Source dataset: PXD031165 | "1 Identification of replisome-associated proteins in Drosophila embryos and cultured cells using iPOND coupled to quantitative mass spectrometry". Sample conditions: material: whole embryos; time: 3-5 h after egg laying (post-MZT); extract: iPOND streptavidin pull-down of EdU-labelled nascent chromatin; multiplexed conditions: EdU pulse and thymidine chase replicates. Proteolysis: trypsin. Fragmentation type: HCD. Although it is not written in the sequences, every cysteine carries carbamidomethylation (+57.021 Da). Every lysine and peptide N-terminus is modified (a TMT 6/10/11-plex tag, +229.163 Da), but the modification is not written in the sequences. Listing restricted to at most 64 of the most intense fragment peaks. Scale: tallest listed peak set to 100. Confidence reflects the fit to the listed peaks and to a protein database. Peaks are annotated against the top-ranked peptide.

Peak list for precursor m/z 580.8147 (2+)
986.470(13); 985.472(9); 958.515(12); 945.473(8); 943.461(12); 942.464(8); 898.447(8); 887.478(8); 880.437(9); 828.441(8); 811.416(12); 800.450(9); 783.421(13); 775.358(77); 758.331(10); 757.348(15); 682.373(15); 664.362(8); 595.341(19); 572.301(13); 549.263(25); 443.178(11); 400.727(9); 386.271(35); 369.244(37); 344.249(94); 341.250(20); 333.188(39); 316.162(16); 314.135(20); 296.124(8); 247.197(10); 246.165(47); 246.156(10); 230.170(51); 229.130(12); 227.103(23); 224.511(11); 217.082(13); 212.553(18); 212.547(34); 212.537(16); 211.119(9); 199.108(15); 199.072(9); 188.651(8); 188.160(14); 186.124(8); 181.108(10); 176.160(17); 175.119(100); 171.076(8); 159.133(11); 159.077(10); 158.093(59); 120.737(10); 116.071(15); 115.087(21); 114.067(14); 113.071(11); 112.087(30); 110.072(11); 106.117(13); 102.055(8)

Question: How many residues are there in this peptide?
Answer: 8 residues long.

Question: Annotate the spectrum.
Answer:
mz,ion
175.119,y1 +R
246.156,y2 +A
333.188,y3 +S
549.263,y5 +SE
775.358,y7 +PE
386.271,b1 +R
828.441,b5
158.093,y1-NH3
229.130,y2-NH3
316.162,y3-NH3
757.348,y7-H2O
758.331,y7-NH3
595.341,b3-NH3
682.373,b4-NH3
811.416,b5-NH3
898.447,b6-NH3
800.450,a5
572.301,prec-NH3²⁺
296.124,int. PES-H2O
314.135,int. PES
443.178,int. PESE
102.055,immonium E
112.087,immonium R-NH3
230.170,whole tag

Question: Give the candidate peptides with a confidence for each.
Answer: RPESESAR
Confidence: 99%
Close rivals: -

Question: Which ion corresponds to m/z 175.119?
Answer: The signal at m/z 175.119 corresponds to y1, namely the last residue (R), charge 1+.

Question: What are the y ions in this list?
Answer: y1, y2, y3, y5 and y7.

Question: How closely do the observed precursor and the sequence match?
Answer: Taking 580.8147 as the calculated m/z, the error equals 0.0 ppm.